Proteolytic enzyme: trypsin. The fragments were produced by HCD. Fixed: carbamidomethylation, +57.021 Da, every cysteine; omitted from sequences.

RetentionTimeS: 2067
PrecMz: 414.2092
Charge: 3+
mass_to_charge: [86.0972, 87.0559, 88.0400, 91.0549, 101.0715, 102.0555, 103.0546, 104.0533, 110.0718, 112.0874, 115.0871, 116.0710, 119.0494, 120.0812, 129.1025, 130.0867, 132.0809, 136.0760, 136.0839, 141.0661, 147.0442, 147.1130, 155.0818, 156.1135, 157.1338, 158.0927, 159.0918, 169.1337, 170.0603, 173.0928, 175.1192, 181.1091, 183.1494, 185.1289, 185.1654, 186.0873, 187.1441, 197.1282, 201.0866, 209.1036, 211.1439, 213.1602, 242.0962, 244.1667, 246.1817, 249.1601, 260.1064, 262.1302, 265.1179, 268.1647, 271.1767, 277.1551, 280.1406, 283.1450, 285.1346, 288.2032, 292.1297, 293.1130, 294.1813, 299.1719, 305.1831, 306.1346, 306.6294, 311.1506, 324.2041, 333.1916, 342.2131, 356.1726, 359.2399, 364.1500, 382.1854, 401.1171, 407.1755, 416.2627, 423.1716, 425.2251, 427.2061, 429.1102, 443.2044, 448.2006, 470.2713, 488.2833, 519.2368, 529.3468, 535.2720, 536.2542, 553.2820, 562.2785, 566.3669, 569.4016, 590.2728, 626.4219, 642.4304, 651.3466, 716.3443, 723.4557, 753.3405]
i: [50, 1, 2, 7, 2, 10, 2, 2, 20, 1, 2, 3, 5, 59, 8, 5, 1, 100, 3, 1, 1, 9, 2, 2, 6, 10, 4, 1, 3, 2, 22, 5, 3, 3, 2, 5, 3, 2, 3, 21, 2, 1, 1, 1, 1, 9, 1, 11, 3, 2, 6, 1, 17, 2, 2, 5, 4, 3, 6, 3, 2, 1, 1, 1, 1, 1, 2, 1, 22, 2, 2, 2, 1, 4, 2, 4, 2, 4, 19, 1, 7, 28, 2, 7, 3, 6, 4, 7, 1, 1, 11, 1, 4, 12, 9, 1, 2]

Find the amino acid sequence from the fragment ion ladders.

Charge 3+ and m/z 414.2092 put the neutral mass of the precursor at 1239.606 Da.

Series: y; read from: C-terminus; start: water plus a proton (19.018):
y1 175.1192: +156.1014 = R
y2 288.2032: +113.0840 = L/I
y3 359.2399: +71.0367 = A
y4 488.2833: +129.0434 = E
y5 651.3466: +163.0633 = Y
From the end of the y ladder to the whole peptide (MH+): 589.27 = a stretch of undetermined residues

b series, read from the N-terminus, starting from a proton (1.007):
b2 209.1036: +208.0963 = maybe A + H; order not shown
b3 280.1406: +71.0370 = A
b4 443.2044: +163.0638 = Y
b5 590.2728: +147.0684 = F
b6 753.3405: +163.0677 = Y

Result: [208.0963 Da]AYFYEALR, incomplete where a mass is shown. Any L could be I.

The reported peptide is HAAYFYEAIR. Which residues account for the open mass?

208.0963: HA, 208.096 by calculation
Calculated mass 1239.604 Da; observed 1239.606 Da.

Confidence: 99%
Peak annotations: 86.0972 Imm-L/I, 102.0555 Imm-E, 110.0718 Imm-H, 112.0874 Imm-R-NH3, 120.0812 Imm-F, 136.0760 Imm-Y, 157.1338 int AI-CO, 158.0927 y1-NH3, 173.0928 int EA-CO, 175.1192 y1, 181.1091 a2, 185.1289 int AI, 201.0866 int EA, 209.1036 b2, 262.1302 b3-H2O, 265.1179 int YE-CO, 271.1767 y2-NH3, 280.1406 b3, 288.2032 y2, 293.1130 int YE, 342.2131 y3-NH3, 359.2399 y3, 364.1500 int YEA, 443.2044 b4, 470.2713 y4-H2O, 488.2833 y4, 562.2785 a5, 590.2728 b5, 651.3466 y5, 753.3405 b6